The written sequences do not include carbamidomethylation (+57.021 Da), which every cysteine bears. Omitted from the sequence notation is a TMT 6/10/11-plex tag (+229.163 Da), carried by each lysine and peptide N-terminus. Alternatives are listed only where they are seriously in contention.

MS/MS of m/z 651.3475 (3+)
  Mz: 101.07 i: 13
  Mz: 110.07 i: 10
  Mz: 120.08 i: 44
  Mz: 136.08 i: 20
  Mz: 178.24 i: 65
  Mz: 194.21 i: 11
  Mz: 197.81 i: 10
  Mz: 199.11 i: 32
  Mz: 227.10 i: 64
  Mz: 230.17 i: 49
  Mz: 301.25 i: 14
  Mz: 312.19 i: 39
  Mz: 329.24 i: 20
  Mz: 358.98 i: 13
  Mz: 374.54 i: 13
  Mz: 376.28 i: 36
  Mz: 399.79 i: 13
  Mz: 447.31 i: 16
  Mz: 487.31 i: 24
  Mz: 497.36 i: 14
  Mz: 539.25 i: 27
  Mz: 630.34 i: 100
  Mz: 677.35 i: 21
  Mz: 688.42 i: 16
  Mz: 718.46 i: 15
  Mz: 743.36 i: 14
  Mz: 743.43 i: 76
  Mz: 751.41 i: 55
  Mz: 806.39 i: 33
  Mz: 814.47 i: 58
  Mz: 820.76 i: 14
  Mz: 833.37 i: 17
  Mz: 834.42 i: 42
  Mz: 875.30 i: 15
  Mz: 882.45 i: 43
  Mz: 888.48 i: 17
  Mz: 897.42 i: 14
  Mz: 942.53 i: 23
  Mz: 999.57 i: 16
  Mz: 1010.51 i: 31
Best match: VWDLAQQMVLNSYR [confident]
Molecular formula: C85[13C]4H139N22[15N]O24S
Bond coverage: 8 of 13
Protein match: Methylosome protein WDR77 (WDR77, A0ABI7YZT5)
Protein positions: 151-164
Organism: Felis catus
Precursor neutral mass: 1951.021 Da
Labelled peaks: {"630.34": "b3", "743.43": "b4", "814.47": "b5", "751.41": "y6", "230.17": "cleaved tag", "882.45": "y7", "1010.51": "y8", "539.25": "y4", "942.53": "b6", "329.24": "b1", "136.08": "imm Y", "301.25": "a1", "101.07": "imm Q"}

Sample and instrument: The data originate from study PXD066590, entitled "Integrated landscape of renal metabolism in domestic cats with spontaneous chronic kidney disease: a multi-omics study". The sample derives from Felis catus. Digestion enzyme: trypsin. Spectra were acquired on Orbitrap Fusion Lumos.